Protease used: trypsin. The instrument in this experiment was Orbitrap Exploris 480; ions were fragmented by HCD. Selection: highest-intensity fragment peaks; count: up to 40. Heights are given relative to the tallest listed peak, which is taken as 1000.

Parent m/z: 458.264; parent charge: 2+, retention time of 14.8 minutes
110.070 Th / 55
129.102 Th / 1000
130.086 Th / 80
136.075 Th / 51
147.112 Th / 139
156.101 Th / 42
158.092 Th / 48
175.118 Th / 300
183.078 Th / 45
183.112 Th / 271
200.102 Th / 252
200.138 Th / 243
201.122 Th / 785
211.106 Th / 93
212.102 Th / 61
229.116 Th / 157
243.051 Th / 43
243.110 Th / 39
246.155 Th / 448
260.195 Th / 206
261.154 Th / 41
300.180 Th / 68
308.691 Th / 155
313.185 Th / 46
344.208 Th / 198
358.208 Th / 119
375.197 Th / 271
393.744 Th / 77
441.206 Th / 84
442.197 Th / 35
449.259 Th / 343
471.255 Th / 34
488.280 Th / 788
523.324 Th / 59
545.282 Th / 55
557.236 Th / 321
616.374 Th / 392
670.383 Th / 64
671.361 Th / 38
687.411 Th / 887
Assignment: EVAKLEAR [confident, 99%]
Modified residues: none
Elemental formula: C39H70N12O13
Theoretical neutral mass: 914.5185 Da
Explained intensity: 63%
Precursor neutral mass: 914.513 Da
Order taken from the database: none
Fragment annotation:
- 687.41: y6
- 488.28: y4
- 201.12: a2
- 246.16: y2
- 616.37: y5
- 449.26: precursor-H2O++
- 175.12: y1
- 375.20: y3
- 200.14: internal AK
- 344.21: y6++
- 229.12: b2
- 308.69: y5++
- 211.11: b2-H2O
- 393.74: y7++
- 300.18: y5-NH3++
- 523.32: b5-H2O
- 158.09: y1-NH3
- 471.26: y4-NH3